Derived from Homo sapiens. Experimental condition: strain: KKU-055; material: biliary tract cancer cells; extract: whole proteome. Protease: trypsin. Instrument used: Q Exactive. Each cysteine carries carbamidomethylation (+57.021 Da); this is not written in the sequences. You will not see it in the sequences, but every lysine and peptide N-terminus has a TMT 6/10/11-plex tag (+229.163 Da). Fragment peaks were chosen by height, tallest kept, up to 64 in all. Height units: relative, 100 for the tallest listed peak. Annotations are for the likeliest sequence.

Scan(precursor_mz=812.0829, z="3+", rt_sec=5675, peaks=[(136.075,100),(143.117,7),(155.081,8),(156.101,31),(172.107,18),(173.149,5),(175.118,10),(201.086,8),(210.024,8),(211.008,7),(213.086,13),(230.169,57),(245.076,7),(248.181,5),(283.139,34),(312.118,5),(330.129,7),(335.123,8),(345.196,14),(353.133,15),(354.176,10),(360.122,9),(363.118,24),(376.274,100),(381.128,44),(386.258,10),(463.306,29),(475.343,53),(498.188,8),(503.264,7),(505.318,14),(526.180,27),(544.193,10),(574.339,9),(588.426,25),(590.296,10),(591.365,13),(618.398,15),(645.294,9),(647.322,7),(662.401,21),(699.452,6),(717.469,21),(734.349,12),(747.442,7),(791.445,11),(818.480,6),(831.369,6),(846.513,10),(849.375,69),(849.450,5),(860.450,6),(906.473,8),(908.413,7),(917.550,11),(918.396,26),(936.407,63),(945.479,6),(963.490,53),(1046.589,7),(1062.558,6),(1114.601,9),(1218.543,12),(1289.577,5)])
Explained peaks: 376.274 (y1), 849.375 (b7), 936.407 (b8), 230.169 (intact tag), 475.343 (y2), 283.139 (int. PGQ), 918.396 (b8-H2O), 588.426 (y3), 717.469 (y4), 345.196 (b1), 734.349 (b6), 1218.543 (b11), 917.550 (y6), 846.513 (y5), 590.296 (b4), 354.176 (int. PGQA), 908.413 (a8), 503.264 (b3), 1046.589 (y7), 647.322 (b5), 330.129 (int. EAE), 831.369 (b7-H2O), 699.452 (y4-H2O), 1289.577 (b12), 312.118 (int. EAE-H2O)
Proposed peptide: N[+0.9840]GTSGSDSPGQAVEAEEIVK
ID confidence: very strong, 99%
Modified residues: deamidation on N1; Precursor error: -0.3 ppm; Intensity explained: 49%; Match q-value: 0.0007; Taxon: Homo sapiens; Stretches of unproven order: G2-T3, P9-Q11